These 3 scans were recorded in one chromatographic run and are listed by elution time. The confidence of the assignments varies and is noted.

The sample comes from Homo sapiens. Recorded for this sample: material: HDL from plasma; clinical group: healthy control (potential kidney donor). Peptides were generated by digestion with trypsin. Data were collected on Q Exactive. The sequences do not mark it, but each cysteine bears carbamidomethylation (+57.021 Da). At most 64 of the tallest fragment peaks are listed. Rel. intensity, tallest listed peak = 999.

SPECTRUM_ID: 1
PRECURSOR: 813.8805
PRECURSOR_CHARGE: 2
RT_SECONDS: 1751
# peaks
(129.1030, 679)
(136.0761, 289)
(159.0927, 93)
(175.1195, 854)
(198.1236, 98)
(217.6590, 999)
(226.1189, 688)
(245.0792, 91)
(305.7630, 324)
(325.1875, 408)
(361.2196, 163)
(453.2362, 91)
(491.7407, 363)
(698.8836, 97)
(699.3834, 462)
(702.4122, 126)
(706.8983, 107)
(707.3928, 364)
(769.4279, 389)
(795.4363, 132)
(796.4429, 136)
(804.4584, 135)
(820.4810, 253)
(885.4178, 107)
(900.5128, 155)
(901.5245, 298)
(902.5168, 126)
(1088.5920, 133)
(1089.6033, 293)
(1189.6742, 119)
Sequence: unidentified

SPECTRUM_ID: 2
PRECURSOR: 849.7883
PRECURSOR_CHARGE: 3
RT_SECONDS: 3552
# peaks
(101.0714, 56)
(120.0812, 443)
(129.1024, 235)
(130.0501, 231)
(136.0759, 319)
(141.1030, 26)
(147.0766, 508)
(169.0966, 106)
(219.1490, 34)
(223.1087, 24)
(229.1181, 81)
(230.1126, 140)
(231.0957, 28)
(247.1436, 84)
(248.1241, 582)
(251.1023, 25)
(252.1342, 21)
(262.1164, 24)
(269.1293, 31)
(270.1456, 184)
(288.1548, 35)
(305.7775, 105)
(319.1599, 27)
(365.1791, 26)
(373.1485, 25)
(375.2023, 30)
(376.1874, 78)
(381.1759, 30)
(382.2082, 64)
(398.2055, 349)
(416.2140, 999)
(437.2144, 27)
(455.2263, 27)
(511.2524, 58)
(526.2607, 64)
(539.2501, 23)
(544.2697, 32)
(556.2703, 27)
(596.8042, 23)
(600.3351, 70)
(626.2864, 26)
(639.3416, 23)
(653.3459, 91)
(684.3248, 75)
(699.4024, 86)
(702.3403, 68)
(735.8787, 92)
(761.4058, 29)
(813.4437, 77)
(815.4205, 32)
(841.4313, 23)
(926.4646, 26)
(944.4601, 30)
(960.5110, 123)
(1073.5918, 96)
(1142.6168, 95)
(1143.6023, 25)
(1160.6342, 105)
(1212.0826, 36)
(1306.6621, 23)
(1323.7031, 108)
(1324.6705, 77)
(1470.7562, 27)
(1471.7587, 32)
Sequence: unknown

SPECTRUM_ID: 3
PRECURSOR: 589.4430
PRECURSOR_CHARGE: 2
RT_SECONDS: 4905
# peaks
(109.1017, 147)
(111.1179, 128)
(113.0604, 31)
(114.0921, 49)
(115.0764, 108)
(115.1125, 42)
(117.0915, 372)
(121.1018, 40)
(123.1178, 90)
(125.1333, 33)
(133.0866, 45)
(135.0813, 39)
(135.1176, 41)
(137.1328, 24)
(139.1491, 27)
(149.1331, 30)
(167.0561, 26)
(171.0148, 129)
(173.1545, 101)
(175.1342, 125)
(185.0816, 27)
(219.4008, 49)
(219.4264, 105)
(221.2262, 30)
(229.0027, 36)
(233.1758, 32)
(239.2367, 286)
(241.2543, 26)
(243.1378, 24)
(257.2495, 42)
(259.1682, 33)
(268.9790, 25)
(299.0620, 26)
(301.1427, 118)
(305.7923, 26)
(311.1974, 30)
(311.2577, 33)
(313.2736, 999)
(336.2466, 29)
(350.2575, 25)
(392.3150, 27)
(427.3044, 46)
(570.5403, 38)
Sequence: unassigned